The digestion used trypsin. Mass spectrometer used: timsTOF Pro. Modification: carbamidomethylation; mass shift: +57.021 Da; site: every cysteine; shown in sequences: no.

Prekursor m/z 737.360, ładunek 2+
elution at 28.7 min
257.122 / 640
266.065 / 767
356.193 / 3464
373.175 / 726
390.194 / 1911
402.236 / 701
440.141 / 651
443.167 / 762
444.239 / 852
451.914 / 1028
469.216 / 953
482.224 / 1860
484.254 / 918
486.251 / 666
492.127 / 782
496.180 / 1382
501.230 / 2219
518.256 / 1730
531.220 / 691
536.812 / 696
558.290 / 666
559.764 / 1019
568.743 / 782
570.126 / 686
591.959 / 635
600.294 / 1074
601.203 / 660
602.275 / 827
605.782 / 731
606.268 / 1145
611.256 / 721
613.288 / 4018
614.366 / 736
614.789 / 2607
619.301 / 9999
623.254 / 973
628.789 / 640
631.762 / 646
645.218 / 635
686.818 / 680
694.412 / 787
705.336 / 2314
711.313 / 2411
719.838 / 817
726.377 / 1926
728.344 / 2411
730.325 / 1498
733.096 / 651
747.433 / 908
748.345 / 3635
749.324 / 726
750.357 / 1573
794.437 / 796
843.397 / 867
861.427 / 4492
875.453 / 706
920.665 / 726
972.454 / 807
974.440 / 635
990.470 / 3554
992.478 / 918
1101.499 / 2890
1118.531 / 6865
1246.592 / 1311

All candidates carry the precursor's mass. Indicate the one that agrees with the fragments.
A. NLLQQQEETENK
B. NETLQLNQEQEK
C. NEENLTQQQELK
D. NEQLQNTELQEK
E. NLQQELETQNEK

E, that is, NLQQELETQNEK. Matching the b and y ions to the spectrum gives 3 for A, 0 for B, 0 for C, 2 for D and 13 for E.

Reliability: 99%
What each peak is: 390.194 (y3) | 518.256 (y4) | 619.301 (y5) | 748.345 (y6) | 861.427 (y7) | 990.470 (y8) | 1118.531 (y9) | 559.764 (y9 2+) | 1246.592 (y10) | 356.193 (b3) | 484.254 (b4) | 613.288 (b5) | 726.377 (b6) | 373.175 (y3-NH3) | 501.230 (y4-NH3) | 602.275 (y5-NH3) | 730.325 (y6-H2O) | 972.454 (y8-H2O) | 1101.499 (y9-NH3) | 614.789 (y10-H2O 2+) | 728.344 (p-H2O 2+) | 257.122 (internal-QQ)